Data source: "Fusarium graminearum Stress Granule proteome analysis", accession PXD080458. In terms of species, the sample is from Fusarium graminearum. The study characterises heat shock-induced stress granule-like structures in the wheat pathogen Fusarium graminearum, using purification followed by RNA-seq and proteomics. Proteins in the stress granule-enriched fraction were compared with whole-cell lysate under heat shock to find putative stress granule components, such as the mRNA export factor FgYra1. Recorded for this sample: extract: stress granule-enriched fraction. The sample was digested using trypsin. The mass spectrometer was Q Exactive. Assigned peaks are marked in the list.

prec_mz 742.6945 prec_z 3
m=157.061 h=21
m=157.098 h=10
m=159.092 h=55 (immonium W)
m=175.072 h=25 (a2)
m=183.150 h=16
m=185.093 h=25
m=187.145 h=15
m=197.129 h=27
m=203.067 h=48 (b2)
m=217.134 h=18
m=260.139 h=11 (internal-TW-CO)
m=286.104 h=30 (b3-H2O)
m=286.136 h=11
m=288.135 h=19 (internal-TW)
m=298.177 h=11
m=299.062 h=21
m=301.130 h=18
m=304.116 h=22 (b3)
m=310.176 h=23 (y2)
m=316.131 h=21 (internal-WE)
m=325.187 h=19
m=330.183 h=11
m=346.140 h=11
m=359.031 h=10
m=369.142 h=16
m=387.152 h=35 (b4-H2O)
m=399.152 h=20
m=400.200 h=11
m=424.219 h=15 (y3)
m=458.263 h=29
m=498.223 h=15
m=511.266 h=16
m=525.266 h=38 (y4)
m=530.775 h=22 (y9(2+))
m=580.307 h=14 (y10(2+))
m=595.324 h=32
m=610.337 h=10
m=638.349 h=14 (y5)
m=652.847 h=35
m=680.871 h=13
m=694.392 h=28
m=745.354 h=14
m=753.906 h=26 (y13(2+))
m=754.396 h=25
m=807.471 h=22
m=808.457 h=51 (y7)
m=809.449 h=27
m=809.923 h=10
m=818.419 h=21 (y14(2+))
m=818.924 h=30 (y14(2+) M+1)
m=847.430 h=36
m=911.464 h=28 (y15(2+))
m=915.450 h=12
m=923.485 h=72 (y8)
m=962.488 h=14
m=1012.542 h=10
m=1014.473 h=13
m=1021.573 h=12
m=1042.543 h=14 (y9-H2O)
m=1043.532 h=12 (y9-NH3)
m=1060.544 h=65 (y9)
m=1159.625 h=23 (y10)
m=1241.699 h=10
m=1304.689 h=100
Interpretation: SDTTWEFSIVHN[Deamidated]GIITNYK
Match confidence: 0.98
Mods: deamidation on N12
Elemental formula: C101H148N24O33
Precursor error: -1.1 ppm
Matched intensity: 49%
Bonds covered: 13 of 18
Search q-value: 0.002
Taxon: Gibberella zeae
Order not fixed by the main ion series: S1-D2, F7-I9, G13-I14, Y18-K19